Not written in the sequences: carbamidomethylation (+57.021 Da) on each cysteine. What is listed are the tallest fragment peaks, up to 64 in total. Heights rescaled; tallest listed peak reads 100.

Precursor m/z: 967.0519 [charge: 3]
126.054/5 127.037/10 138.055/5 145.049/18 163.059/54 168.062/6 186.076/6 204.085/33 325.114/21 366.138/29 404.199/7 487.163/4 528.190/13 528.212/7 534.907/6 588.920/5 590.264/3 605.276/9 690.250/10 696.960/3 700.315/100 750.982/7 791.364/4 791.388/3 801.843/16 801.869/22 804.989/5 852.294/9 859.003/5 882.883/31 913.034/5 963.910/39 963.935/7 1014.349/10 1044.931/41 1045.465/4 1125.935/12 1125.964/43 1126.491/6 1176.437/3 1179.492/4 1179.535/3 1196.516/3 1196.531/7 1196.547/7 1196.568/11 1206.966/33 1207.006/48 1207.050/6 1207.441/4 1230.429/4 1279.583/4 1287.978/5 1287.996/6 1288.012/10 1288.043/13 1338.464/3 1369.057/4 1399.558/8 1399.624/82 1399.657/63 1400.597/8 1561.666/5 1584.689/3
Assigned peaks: 404.199 y3+, 605.276 y5+, 791.364 y7+, 138.055 HexNAc fragment, 168.062 HexNAc-2H2O, 186.076 HexNAc-H2O, 204.085 HexNAc, 366.138 HexHexNAc, 528.190 Hex2HexNAc, 534.907 Y2+++, 588.920 Y3+++, 696.960 Y5+++, 700.315 Y1++, 801.843 Y2++, 882.883 Y3++, 963.910 Y4++, 1044.931 Y5++, 1196.531 Y0+, 1399.624 Y1+
Peptide candidates: {"YNQSVSNPCK with an N-glycan of about 1703 Da, composition not settled": 0.90}

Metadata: Species: Rattus rattus. The sample: extract: purified megalin with co-purified proteins. The enzyme used for digestion was trypsin. The experiment used TripleTOF 5600 as its mass spectrometer.